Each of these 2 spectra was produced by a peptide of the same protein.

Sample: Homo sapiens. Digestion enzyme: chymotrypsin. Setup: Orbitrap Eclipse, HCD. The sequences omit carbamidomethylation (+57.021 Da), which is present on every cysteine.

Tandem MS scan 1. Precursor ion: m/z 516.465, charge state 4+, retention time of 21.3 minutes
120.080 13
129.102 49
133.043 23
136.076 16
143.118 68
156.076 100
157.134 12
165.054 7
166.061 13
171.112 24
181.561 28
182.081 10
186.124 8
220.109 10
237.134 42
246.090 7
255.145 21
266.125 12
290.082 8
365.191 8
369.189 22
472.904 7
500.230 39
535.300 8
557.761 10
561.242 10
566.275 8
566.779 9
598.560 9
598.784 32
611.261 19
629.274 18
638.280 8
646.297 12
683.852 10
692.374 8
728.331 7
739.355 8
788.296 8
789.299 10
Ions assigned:
156.076,y1
255.145,y2
369.189,y3
500.230,y4
629.274,y5
789.299,y6
598.560,y14(3+)
171.112,b2
535.300,b5
739.355,b7
557.761,b10(2+)
237.134,y2-18
611.261,y5-18
143.118,a2
246.090,internal MN
266.125,internal HQ
290.082,internal CE
365.191,internal VHQ
133.043,imm. C(cam)
Ranking:
1) GLVHQGM(ox)KCSCCEMNVH (prob. 99%)

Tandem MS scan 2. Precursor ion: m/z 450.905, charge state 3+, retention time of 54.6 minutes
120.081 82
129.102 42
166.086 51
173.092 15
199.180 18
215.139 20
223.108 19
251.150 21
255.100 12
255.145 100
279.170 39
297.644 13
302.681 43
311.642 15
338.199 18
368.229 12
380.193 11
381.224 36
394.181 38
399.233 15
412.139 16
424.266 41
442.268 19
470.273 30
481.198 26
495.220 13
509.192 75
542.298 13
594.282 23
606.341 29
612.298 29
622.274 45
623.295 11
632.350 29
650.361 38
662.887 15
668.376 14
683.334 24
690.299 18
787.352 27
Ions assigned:
255.145,y2
368.229,y3
612.298,y5
683.334,y6
399.233,b3
470.273,b4
668.376,b6
594.282,y5-18
297.644,y5-18(2+)
381.224,b3-18
650.361,b6-18
215.139,a2
380.193,internal EIH
495.220,internal DEIH
Ranking:
1) EIRAPTADEIHV (prob. 99%)

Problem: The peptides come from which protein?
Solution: Protein kinase C gamma type (PRKCG, P05129).

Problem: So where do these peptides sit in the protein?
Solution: GLVHQGMKCSCCEMNVH (123-139), EIRAPTADEIHV (164-175).

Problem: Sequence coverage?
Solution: 29 of the 697 residues, or 4%.